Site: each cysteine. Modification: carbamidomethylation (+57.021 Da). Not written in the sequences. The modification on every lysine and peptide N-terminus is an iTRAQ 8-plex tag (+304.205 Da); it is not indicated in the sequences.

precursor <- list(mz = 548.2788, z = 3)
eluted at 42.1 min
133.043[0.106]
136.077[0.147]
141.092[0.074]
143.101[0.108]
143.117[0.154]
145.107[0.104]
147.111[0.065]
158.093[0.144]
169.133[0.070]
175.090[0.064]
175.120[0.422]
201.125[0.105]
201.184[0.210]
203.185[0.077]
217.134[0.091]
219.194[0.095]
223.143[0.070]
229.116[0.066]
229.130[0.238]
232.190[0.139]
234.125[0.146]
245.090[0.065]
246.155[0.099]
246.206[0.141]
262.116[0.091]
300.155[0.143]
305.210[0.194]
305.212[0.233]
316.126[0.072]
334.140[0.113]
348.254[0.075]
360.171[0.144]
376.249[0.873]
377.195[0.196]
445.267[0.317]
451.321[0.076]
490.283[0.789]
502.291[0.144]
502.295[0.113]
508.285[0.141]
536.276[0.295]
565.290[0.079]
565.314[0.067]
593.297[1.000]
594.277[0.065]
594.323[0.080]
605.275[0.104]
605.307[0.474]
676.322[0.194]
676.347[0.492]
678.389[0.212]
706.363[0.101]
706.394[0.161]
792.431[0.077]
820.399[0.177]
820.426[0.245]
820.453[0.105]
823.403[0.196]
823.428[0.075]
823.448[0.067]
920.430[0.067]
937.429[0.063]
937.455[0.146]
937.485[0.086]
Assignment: ACGLNFADLMAR
Posterior probability: 99%
Other contenders: none
Mods: only the fixed ones
Calculated monoisotopic mass: 1641.8274 Da
Cleavages seen: 11 of 11
Protein match: Enoyl reductase (ER) domain-containing protein (VAT1, A0ABI7WPM1)
Measured neutral mass: 1641.815 Da
Residues whose order the peaks leave open: none
Peaks accounted for:
133.043[0.106] "C(cam) immonium"
136.077[0.147] "unknown"
141.092[0.074] "unknown"
143.101[0.108] "unknown"
143.117[0.154] "unknown"
145.107[0.104] "unknown"
147.111[0.065] "unknown"
158.093[0.144] "y1-NH3"
169.133[0.070] "unknown"
175.090[0.064] "unknown"
175.120[0.422] "y1"
201.125[0.105] "internal DL-CO"
201.184[0.210] "unknown"
203.185[0.077] "unknown"
217.134[0.091] "unknown"
219.194[0.095] "unknown"
223.143[0.070] "unknown"
229.116[0.066] "internal DL"
229.130[0.238] "y2-NH3"
232.190[0.139] "unknown"
234.125[0.146] "internal NF-CO"
245.090[0.065] "unknown"
246.155[0.099] "y2"
246.206[0.141] "unknown"
262.116[0.091] "internal NF"
300.155[0.143] "internal ADL"
305.210[0.194] "unknown"
305.212[0.233] "tag ion"
316.126[0.072] "unknown"
334.140[0.113] "internal FAD"
348.254[0.075] "a1"
360.171[0.144] "y3-NH3"
376.249[0.873] "b1"
377.195[0.196] "y3"
445.267[0.317] "unknown"
451.321[0.076] "unknown"
490.283[0.789] "y4"
502.291[0.144] "unknown"
502.295[0.113] "unknown"
508.285[0.141] "a2"
536.276[0.295] "b2"
565.290[0.079] "unknown"
565.314[0.067] "a3"
593.297[1.000] "b3"
594.277[0.065] "unknown"
594.323[0.080] "unknown"
605.275[0.104] "unknown"
605.307[0.474] "y5"
676.322[0.194] "unknown"
676.347[0.492] "y6"
678.389[0.212] "a4"
706.363[0.101] "unknown"
706.394[0.161] "b4"
792.431[0.077] "a5"
820.399[0.177] "unknown"
820.426[0.245] "b5"
820.453[0.105] "unknown"
823.403[0.196] "y7"
823.428[0.075] "unknown"
823.448[0.067] "unknown"
920.430[0.067] "y8-NH3"
937.429[0.063] "unknown"
937.455[0.146] "y8"
937.485[0.086] "unknown"

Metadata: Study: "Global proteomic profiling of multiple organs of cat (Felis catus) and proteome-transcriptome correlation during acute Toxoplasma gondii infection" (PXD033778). Sample from Felis catus. The proteins had been digested by trypsin. Instrument = TripleTOF 5600.